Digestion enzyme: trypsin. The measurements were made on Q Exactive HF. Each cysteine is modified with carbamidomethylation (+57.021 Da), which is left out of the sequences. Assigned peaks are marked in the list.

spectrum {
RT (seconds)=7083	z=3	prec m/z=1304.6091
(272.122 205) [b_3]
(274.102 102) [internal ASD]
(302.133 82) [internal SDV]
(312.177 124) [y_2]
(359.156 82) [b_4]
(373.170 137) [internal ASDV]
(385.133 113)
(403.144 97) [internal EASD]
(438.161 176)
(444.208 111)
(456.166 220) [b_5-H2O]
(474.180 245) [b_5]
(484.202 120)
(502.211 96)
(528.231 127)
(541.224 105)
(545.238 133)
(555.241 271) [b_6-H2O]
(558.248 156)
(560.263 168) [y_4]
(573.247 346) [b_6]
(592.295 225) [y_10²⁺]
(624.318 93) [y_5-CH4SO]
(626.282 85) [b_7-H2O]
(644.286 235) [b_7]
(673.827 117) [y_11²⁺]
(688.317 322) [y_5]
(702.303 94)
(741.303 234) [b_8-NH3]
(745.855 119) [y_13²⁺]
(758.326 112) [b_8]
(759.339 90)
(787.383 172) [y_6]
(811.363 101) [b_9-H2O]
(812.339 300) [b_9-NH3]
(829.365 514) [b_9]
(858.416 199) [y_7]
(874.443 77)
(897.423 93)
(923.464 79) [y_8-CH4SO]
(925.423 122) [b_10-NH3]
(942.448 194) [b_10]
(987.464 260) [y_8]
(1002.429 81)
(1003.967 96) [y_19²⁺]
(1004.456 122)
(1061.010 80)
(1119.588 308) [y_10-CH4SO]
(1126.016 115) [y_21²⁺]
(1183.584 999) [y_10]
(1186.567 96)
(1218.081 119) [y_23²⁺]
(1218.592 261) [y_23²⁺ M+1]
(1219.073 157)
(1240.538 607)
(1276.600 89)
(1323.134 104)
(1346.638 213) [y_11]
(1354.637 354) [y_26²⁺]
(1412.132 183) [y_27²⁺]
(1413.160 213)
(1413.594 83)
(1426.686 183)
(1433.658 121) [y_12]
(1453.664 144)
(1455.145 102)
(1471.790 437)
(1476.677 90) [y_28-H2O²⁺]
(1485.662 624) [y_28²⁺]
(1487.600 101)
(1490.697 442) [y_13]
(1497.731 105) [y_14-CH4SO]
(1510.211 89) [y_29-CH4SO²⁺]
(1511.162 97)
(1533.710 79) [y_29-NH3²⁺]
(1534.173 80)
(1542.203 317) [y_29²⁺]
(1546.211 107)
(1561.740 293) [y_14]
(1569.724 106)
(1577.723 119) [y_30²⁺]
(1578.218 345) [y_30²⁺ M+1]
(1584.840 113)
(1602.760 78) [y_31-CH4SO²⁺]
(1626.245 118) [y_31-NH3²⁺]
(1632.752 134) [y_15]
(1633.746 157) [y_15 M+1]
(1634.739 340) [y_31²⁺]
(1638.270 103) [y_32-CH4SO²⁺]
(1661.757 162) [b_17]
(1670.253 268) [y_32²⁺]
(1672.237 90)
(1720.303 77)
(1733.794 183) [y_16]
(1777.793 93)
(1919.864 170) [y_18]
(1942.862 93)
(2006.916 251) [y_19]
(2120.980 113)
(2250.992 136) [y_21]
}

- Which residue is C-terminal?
  R, arginine.

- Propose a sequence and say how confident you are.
  AEASDVANAIFDGTDAIMLSGETAAGSYPVEAVQTM(+15.99)HR
Estimated confidence: 0.99